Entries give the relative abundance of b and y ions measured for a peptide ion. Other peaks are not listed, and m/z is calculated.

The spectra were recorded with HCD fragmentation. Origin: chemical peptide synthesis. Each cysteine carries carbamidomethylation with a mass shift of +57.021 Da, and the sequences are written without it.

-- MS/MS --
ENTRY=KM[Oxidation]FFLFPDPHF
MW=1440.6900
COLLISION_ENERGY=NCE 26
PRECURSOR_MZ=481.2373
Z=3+
    m/z 166.086 (I 7) (y1)
    m/z 276.138 (I 1) (b2)
    m/z 303.145 (I 7) (y2)
    m/z 306.642 (I 61) (y5^2)
    m/z 342.183 (I 4) (b5^2)
    m/z 380.177 (I 11) (y6^2)
    m/z 400.198 (I 63) (y3)
    m/z 415.717 (I 2) (b6^2)
    m/z 423.206 (I 2) (b3)
    m/z 515.225 (I 4) (y4)
    m/z 570.274 (I 23) (b4)
    m/z 570.283 (I 23) (b9^2)
    m/z 612.278 (I 88) (y5)
    m/z 683.359 (I 100) (b5)
    m/z 759.346 (I 8) (y6)
    m/z 830.427 (I 16) (b6)
    m/z 872.430 (I 1) (y7)

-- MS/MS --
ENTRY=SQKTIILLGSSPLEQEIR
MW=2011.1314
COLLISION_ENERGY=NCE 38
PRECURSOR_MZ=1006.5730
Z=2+
    m/z 175.119 (I 74) (y1)
    m/z 216.098 (I 36) (b2)
    m/z 288.203 (I 33) (y2)
    m/z 344.193 (I 17) (b3)
    m/z 417.246 (I 15) (y3)
    m/z 445.241 (I 28) (b4)
    m/z 545.304 (I 28) (y4)
    m/z 884.484 (I 28) (y7)
    m/z 971.516 (I 14) (y8)
    m/z 1058.548 (I 19) (y9)
    m/z 1115.569 (I 98) (y10)
    m/z 1228.653 (I 68) (y11)
    m/z 1341.737 (I 100) (y12)
    m/z 1454.821 (I 65) (y13)
    m/z 1668.953 (I 15) (y15)

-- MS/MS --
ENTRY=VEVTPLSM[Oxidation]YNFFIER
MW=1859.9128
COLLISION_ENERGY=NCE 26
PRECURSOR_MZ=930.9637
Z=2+
    m/z 175.119 (I 4) (y1)
    m/z 229.118 (I 44) (b2)
    m/z 304.162 (I 8) (y2)
    m/z 328.187 (I 25) (b3)
    m/z 417.246 (I 6) (y3)
    m/z 429.234 (I 27) (b4)
    m/z 526.287 (I 2) (b5)
    m/z 564.314 (I 7) (y4)
    m/z 568.266 (I 1) (y8^2)
    m/z 611.782 (I 2) (y9^2)
    m/z 639.371 (I 2) (b6)
    m/z 668.324 (I 1) (y10^2)
    m/z 711.382 (I 5) (y5)
    m/z 716.850 (I 100) (y11^2)
    m/z 726.403 (I 2) (b7)
    m/z 767.374 (I 31) (y12^2)
    m/z 816.908 (I 2) (y13^2)
    m/z 825.425 (I 6) (y6)
    m/z 873.439 (I 2) (b8)
    m/z 881.429 (I 1) (y14^2)
    m/z 988.489 (I 10) (y7)
    m/z 1036.502 (I 1) (b9)
    m/z 1135.524 (I 7) (y8)
    m/z 1222.556 (I 19) (y9)
    m/z 1335.640 (I 4) (y10)
    m/z 1432.693 (I 45) (y11)
    m/z 1444.682 (I 1) (b12)
    m/z 1533.741 (I 5) (y12)
    m/z 1632.809 (I 2) (y13)

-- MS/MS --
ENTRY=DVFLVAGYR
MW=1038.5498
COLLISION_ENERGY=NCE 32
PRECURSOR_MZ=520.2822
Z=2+
    m/z 175.119 (I 9) (y1)
    m/z 215.103 (I 48) (b2)
    m/z 283.158 (I 1) (y5^2)
    m/z 338.182 (I 2) (y2)
    m/z 339.700 (I 1) (y6^2)
    m/z 362.171 (I 44) (b3)
    m/z 395.204 (I 24) (y3)
    m/z 413.235 (I 1) (y7^2)
    m/z 466.241 (I 66) (y4)
    m/z 475.255 (I 10) (b4)
    m/z 565.309 (I 100) (y5)
    m/z 574.324 (I 1) (b5)
    m/z 645.361 (I 1) (b6)
    m/z 678.393 (I 49) (y6)
    m/z 825.462 (I 55) (y7)

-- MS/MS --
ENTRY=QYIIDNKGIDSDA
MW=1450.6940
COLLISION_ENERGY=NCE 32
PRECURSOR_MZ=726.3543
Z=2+
    m/z 205.082 (I 38) (y2)
    m/z 292.129 (I 89) (b2)
    m/z 405.213 (I 68) (b3)
    m/z 407.141 (I 12) (y4)
    m/z 577.246 (I 17) (y6)
    m/z 681.830 (I 14) (b12^2)
    m/z 705.341 (I 26) (y7)
    m/z 819.384 (I 62) (y8)
    m/z 934.411 (I 86) (y9)
    m/z 1047.495 (I 100) (y10)
    m/z 1160.579 (I 65) (y11)
    m/z 1160.595 (I 65) (b10)

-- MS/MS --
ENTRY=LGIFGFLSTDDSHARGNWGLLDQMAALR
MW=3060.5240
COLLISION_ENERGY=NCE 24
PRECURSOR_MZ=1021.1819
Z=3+
    m/z 175.119 (I 14) (y1)
    m/z 284.197 (I 27) (b3)
    m/z 431.265 (I 8) (b4)
    m/z 635.355 (I 25) (b6)
    m/z 689.376 (I 14) (y6)
    m/z 748.439 (I 15) (b7)
    m/z 804.403 (I 10) (y7)
    m/z 809.405 (I 11) (b15^2)
    m/z 836.441 (I 12) (y15^2)
    m/z 894.937 (I 10) (b17^2)
    m/z 904.970 (I 10) (y16^2)
    m/z 948.487 (I 29) (y17^2)
    m/z 987.977 (I 16) (b18^2)
    m/z 1016.487 (I 38) (b19^2)
    m/z 1063.513 (I 11) (y19^2)
    m/z 1114.037 (I 25) (y20^2)
    m/z 1157.553 (I 100) (y21^2)
    m/z 1214.095 (I 49) (y22^2)
    m/z 1287.630 (I 31) (y23^2)
    m/z 1316.140 (I 55) (y24^2)
    m/z 1316.634 (I 76) (b24^2)
    m/z 1389.674 (I 21) (y25^2)

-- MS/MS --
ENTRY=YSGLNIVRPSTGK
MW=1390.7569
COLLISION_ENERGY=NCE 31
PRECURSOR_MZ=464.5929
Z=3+
    m/z 147.113 (I 29) (y1)
    m/z 204.134 (I 7) (y2)
    m/z 251.103 (I 19) (b2)
    m/z 305.182 (I 3) (y3)
    m/z 308.124 (I 3) (b3)
    m/z 372.722 (I 5) (y7^2)
    m/z 429.264 (I 9) (y8^2)
    m/z 452.256 (I 6) (b8^2)
    m/z 486.285 (I 43) (y9^2)
    m/z 489.267 (I 17) (y5)
    m/z 542.827 (I 9) (y10^2)
    m/z 571.338 (I 77) (y11^2)
    m/z 594.822 (I 7) (b11^2)
    m/z 614.854 (I 100) (y12^2)
    m/z 645.368 (I 16) (y6)
    m/z 744.436 (I 41) (y7)
    m/z 857.520 (I 14) (y8)
    m/z 971.563 (I 24) (y9)

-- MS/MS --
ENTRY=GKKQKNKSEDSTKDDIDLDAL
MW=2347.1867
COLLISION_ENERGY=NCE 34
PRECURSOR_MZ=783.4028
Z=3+
    m/z 132.102 (I 100) (y1)
    m/z 186.124 (I 47) (b2)
    m/z 203.139 (I 61) (y2)
    m/z 314.219 (I 24) (b3)
    m/z 406.759 (I 22) (b7^2)
    m/z 442.277 (I 38) (b4)
    m/z 570.372 (I 26) (b5)
    m/z 572.309 (I 19) (b10^2)
    m/z 730.397 (I 31) (b13^2)
    m/z 774.388 (I 14) (y7)
    m/z 787.910 (I 21) (b14^2)
    m/z 845.424 (I 82) (b15^2)
    m/z 901.966 (I 20) (b16^2)
    m/z 959.479 (I 99) (b17^2)
    m/z 1016.021 (I 19) (b18^2)
    m/z 1073.535 (I 36) (b19^2)

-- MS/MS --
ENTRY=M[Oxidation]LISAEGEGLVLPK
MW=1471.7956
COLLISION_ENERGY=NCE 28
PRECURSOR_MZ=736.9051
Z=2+
    m/z 147.113 (I 3) (y1)
    m/z 244.166 (I 42) (y2)
    m/z 261.127 (I 65) (b2)
    m/z 357.250 (I 21) (y3)
    m/z 374.211 (I 96) (b3)
    m/z 456.318 (I 5) (y4)
    m/z 461.243 (I 8) (b4)
    m/z 532.280 (I 3) (b5)
    m/z 550.303 (I 1) (y11^2)
    m/z 569.402 (I 1) (y5)
    m/z 606.845 (I 2) (y12^2)
    m/z 626.424 (I 9) (y6)
    m/z 661.323 (I 5) (b6)
    m/z 718.344 (I 1) (b7)
    m/z 755.466 (I 3) (y7)
    m/z 812.488 (I 27) (y8)
    m/z 847.387 (I 2) (b8)
    m/z 904.408 (I 2) (b9)
    m/z 941.530 (I 27) (y9)
    m/z 1012.567 (I 23) (y10)
    m/z 1017.492 (I 3) (b10)
    m/z 1099.599 (I 100) (y11)
    m/z 1116.561 (I 6) (b11)
    m/z 1212.683 (I 39) (y12)
    m/z 1229.645 (I 4) (b12)
    m/z 1325.767 (I 2) (y13)

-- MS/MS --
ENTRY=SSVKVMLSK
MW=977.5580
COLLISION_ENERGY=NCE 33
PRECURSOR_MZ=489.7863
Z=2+
    m/z 147.113 (I 71) (y1)
    m/z 175.071 (I 44) (b2)
    m/z 234.145 (I 95) (y2)
    m/z 274.140 (I 4) (b3)
    m/z 316.675 (I 1) (b6^2)
    m/z 347.229 (I 31) (y3)
    m/z 353.220 (I 25) (y6^2)
    m/z 402.235 (I 10) (b4)
    m/z 402.754 (I 37) (y7^2)
    m/z 446.270 (I 44) (y8^2)
    m/z 478.269 (I 48) (y4)
    m/z 501.303 (I 37) (b5)
    m/z 577.338 (I 94) (y5)
    m/z 632.344 (I 35) (b6)
    m/z 705.433 (I 100) (y6)
    m/z 745.428 (I 20) (b7)
    m/z 804.501 (I 34) (y7)
    m/z 832.460 (I 6) (b8)
    m/z 891.533 (I 4) (y8)

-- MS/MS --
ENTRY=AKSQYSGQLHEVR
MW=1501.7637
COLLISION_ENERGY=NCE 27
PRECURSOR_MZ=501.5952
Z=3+
    m/z 175.119 (I 5) (y1)
    m/z 200.139 (I 26) (b2)
    m/z 270.648 (I 7) (y4^2)
    m/z 274.187 (I 10) (y2)
    m/z 287.171 (I 2) (b3)
    m/z 327.190 (I 4) (y5^2)
    m/z 403.230 (I 11) (y3)
    m/z 419.730 (I 3) (y7^2)
    m/z 425.706 (I 1) (b8^2)
    m/z 463.246 (I 10) (y8^2)
    m/z 540.289 (I 20) (y4)
    m/z 544.778 (I 25) (y9^2)
    m/z 550.778 (I 1) (b10^2)
    m/z 608.807 (I 8) (y10^2)
    m/z 615.299 (I 3) (b11^2)
    m/z 652.323 (I 100) (y11^2)
    m/z 665.325 (I 1) (b6)
    m/z 716.371 (I 1) (y12^2)
    m/z 722.347 (I 1) (b7)
    m/z 781.432 (I 1) (y6)
    m/z 838.453 (I 8) (y7)
    m/z 850.405 (I 4) (b8)
    m/z 925.485 (I 14) (y8)
    m/z 963.489 (I 2) (b9)
    m/z 1088.548 (I 13) (y9)

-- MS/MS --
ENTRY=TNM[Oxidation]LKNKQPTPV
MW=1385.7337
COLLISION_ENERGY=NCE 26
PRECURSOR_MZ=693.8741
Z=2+
    m/z 215.139 (I 100) (y2)
    m/z 216.098 (I 5) (b2)
    m/z 363.133 (I 11) (b3)
    m/z 413.239 (I 19) (y4)
    m/z 476.217 (I 5) (b4)
    m/z 487.758 (I 4) (b8^2)
    m/z 541.298 (I 4) (y5)
    m/z 586.329 (I 10) (y10^2)
    m/z 586.808 (I 42) (b10^2)
    m/z 604.312 (I 4) (b5)
    m/z 783.436 (I 8) (y7)
    m/z 846.450 (I 12) (b7)
    m/z 911.531 (I 8) (y8)
    m/z 974.509 (I 30) (b8)
    m/z 1172.609 (I 45) (b10)